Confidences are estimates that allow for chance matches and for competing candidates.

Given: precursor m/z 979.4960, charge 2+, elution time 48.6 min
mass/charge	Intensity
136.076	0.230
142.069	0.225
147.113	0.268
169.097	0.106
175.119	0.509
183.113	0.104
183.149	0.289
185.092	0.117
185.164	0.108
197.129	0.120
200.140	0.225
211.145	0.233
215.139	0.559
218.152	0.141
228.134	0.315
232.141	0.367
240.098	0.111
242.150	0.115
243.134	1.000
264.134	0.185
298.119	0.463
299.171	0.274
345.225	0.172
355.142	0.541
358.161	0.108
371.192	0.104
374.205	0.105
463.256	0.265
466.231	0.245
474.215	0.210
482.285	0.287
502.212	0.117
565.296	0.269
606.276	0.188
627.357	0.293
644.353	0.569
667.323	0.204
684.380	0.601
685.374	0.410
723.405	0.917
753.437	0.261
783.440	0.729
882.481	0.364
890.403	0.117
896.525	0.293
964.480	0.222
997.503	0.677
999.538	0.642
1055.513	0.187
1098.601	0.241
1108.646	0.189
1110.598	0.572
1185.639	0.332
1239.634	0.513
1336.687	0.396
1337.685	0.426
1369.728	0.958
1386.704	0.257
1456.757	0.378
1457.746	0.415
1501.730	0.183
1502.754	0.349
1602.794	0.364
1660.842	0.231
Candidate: LEITDFELDESALHIGR
Estimated probability: 99%
Modifications: none
Chemical formula: C86H136N22O30
Share of listed intensity explained: 30%
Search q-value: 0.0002
Source protein: XRE family transcriptional regulator (A6E75_18265, A0A2T9QB15)
Precursor neutral mass: 1956.977 Da
Explained peaks: 175.12: y1+, 215.14: a2+, 232.14: y2+, 243.13: b2+, 345.23: y3+, 358.16: internal ELD, 482.29: y4+, 753.44: y7+, 882.48: y8+, 997.50: y9+, 1110.60: y10+, 1239.63: y11+, 1386.70: y12+, 1501.73: y13+, 1602.79: y14+

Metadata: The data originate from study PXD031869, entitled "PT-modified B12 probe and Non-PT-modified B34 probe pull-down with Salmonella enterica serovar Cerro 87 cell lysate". The sample is from Salmonella enterica subsp. enterica serovar Cerro. Experimental condition: strain: Cerro 87; material: cell lysate pull-down; medium: LB; treatment: PT-modified DNA probe B12 pull-down. The peptides result from digestion with trypsin. Mass spectrometer used: Q Exactive.